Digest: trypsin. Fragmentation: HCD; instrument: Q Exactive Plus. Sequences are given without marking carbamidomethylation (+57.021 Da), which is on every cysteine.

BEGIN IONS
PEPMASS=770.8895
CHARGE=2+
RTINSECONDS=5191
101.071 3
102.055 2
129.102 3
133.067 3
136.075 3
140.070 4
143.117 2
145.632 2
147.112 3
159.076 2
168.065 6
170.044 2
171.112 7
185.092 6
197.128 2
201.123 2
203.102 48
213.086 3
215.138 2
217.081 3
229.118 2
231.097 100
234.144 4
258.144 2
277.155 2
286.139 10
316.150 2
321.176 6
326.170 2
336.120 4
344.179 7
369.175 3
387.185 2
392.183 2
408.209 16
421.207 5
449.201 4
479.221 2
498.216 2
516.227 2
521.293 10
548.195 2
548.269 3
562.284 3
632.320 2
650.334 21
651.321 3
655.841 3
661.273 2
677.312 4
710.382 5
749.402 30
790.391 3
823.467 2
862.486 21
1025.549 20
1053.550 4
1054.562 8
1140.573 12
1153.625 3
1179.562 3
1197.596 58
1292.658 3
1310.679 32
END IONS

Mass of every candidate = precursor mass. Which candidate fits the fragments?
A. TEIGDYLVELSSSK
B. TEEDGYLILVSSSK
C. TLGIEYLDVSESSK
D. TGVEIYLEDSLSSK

TEIGDYLVELSSSK, choice A.

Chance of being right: 99%
Ion assignments: 102.055 imm. E, 129.102 y1-H2O, 136.075 imm. Y, 143.117 IG-CO internal, 147.112 y1, 171.112 IG internal, 201.123 LS internal, 203.102 a2, 213.086 b2-H2O, 229.118 VE internal, 231.097 b2, 234.144 y2, 277.155 YL internal, 286.139 IGD internal, 321.176 y3, 326.170 b3-H2O, 336.120 GDY internal, 344.179 b3, 392.183 DYL internal, 408.209 y4, 449.201 IGDY internal, 498.216 b5-H2O, 516.227 b5, 521.293 y5, 632.320 y6-H2O, 650.334 y6, 655.841 y12 2+, 749.402 y7, 862.486 y8, 1025.549 y9, 1140.573 y10, 1197.596 y11, 1310.679 y12